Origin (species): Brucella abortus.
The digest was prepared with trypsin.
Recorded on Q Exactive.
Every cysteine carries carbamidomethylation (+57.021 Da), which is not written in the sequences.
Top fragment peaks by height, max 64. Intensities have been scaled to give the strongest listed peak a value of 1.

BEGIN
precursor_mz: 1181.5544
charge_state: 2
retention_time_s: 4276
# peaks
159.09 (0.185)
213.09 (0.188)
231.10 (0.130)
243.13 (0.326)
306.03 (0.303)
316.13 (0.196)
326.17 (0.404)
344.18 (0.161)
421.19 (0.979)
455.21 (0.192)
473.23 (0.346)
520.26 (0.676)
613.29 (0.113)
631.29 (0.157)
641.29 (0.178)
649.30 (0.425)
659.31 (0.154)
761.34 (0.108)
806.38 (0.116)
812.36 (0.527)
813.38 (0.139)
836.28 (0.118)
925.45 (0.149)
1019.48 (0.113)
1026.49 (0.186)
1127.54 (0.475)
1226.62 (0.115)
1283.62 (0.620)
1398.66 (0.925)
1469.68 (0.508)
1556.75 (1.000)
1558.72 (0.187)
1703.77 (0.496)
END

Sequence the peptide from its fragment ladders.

The precursor is at m/z 1181.5544, its charge is 2+, and its neutral mass is 2361.094 Da.

Take water plus a proton (19.018) as the start and read the y series from the C-terminus:
y? 421.19: +402.17 = a gap, left open
y? 520.26: +99.07 = V
y? 649.30: +129.04 = E
y? 812.36: +163.06 = Y
y? 925.45: +113.09 = L/I
y? 1026.49: +101.04 = T
y? 1127.54: +101.05 = T
y? 1226.62: +99.08 = V
y? 1283.62: +57.00 = G
y? 1398.66: +115.04 = perhaps D
y? 1469.68: +71.02 = A
y? 1703.77: +234.09 = a gap that may be A + Y, or F + S (this step gives no order)
From the last y ion to the whole peptide (MH+): 658.33 = a gap, left open

b ions in order from the N-terminus, measured from a proton (1.007):
b2 231.10: +230.09 = a gap that may be E + T, or M + V (this step gives no order)
b3 344.18: +113.08 = L/I
b4 473.23: +129.05 = E
b5 659.31: +186.08 = W
b6 806.38: +147.07 = F

b 806.38 plus y 1469.68 differs from the neutral mass plus two protons by 87.05 = S

Reading, N- to C-terminus: <230.09>LEWFSA<115.04>GVTTLYEV<402.17> (unresolved stretches are given as masses). Each L may be isoleucine.

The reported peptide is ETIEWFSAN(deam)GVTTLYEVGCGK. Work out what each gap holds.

- ET: calculated 230.090, observed 230.09
- N(deam): calculated 115.027, observed 115.04
- GC(cam)GK: calculated 402.169, observed 402.17
Peptide mass: 2361.083 Da (calculated).

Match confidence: firm, 99%
Fragment matches: immonium W 159.09, b2-H2O 213.09, b2 231.10, internal IE 243.13, internal EW 316.13, b3-H2O 326.17, b3 344.18, y4 421.19, b4-H2O 455.21, b4 473.23, y5 520.26, y6-H2O 631.29, b5-H2O 641.29, y6 649.30, b5 659.31, b6 806.38, y7 812.36, y8 925.45, y9 1026.49, y10 1127.54, y11 1226.62, y12 1283.62, y13 1398.66, y14 1469.68, y15 1556.75, y16 1703.77